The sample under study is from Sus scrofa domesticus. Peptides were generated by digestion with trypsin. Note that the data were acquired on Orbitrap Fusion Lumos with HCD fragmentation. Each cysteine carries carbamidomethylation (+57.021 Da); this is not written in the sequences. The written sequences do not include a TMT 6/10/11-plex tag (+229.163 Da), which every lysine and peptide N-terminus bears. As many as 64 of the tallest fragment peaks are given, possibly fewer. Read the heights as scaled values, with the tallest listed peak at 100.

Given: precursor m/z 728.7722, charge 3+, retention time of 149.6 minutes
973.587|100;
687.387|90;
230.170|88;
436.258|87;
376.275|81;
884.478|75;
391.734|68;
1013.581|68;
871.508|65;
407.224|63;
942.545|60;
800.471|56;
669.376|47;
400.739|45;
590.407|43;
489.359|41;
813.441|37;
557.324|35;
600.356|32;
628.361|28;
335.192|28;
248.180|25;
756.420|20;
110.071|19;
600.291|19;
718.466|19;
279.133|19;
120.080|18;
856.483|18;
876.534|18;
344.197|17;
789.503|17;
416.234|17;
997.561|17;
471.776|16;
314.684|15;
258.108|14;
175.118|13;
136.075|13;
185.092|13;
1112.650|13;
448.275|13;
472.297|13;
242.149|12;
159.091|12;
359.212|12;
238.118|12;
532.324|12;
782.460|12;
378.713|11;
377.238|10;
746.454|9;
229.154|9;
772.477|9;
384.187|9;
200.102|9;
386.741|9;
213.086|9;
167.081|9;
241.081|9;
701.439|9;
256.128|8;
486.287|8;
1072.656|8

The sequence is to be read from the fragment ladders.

Charge 3+ and m/z 728.7722 put the neutral mass of the precursor at 2183.295 Da.

Starting from water plus a proton (19.018), the y series reads from the C-terminus:
y1 376.275: +357.257 = K(+229.16)
y2 489.359: +113.084 = L/I
y3 590.407: +101.048 = T
y4 718.466: +128.059 = Q
y5 789.503: +71.037 = A
y6 876.534: +87.031 = S
y7 973.587: +97.053 = P
y8 1072.656: +99.069 = V
Difference between MH+ and the last y ion: 1111.65 = an unresolved gap

b fragments, read from the N-terminus, starting with one proton (1.007):
b1 359.212: +358.205 = E with the terminal +229.16
b2 472.297: +113.085 = L/I
b3 600.356: +128.059 = Q
b4 687.387: +87.031 = S
b5 800.471: +113.084 = L/I
b6 871.508: +71.037 = A
b7 942.545: +71.037 = A
b8 1013.581: +71.036 = A
b9 1112.650: +99.069 = V

The peptide ELQSLAAAVVPSAQTLK is the match, with a theoretical mass of 2183.293 Da. The steps do not tell L from I, so the letters chosen there are not shown by the ladders.

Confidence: 99%
Assigned peaks: 376.275 = y1+ | 489.359 = y2+ | 590.407 = y3+ | 718.466 = y4+ | 789.503 = y5+ | 876.534 = y6+ | 973.587 = y7+ | 1072.656 = y8+ | 359.212 = b1+ | 472.297 = b2+ | 600.356 = b3+ | 687.387 = b4+ | 800.471 = b5+ | 871.508 = b6+ | 942.545 = b7+ | 1013.581 = b8+ | 1112.650 = b9+ | 701.439 = y4-NH3+ | 772.477 = y5-NH3+ | 386.741 = y5-NH3++ | 669.376 = b4-H2O+ | 782.460 = b5-H2O+ | 167.081 = int PS-H2O | 185.092 = int PS | 200.102 = int AQ | 238.118 = int PSA-H2O | 242.149 = int LQ | 256.128 = int PSA | 384.187 = int PSAQ | 230.170 = tag ion